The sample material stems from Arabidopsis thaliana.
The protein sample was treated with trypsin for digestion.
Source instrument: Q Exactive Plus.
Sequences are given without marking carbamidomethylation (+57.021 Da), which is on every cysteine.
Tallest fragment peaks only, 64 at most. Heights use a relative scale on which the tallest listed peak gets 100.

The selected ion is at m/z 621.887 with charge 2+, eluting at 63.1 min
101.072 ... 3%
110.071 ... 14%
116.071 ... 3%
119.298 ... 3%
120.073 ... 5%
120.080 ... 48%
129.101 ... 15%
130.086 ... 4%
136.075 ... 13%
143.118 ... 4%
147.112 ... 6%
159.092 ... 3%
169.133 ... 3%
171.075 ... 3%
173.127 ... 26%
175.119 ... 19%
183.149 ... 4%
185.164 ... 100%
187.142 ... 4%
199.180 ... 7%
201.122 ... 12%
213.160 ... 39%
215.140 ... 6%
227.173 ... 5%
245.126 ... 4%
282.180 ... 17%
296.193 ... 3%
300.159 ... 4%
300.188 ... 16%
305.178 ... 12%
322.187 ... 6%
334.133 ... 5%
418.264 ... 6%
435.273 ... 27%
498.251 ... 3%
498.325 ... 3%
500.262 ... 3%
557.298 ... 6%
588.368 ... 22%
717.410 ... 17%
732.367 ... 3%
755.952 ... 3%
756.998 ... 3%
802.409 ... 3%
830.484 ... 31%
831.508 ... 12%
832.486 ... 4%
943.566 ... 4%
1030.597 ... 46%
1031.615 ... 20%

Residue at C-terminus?
The residue is lysine (K).

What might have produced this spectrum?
{"LVSILEGLLGTK": "99%"}

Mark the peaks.
mz,ion
147.112,y1 +K
305.178,y3 +GT
418.264,y4 +L
588.368,y6 +GL
717.410,y7 +E
830.484,y8 +L
943.566,y9 +I
1030.597,y10 +S
213.160,b2 +LV
300.188,b3 +S
129.101,y1-H2O
130.086,y1-NH3
282.180,b3-H2O
185.164,a2
173.127,internal SI-CO
199.180,internal IL-CO
201.122,internal SI
227.173,internal IL

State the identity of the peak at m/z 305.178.
The peak at m/z 305.178 is y3: the last 3 residues (GTK), charge 1+.

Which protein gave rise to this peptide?
UDP-glucuronate 4-epimerase 6 (GAE6, Q9LIS3), residues 381 to 392.

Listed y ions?
y1, y3, y4, y6, y7, y8, y9 and y10.

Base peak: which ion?
Identity of m/z 185.164: a2 - the first 2 residues (LV), charge 1+, minus CO.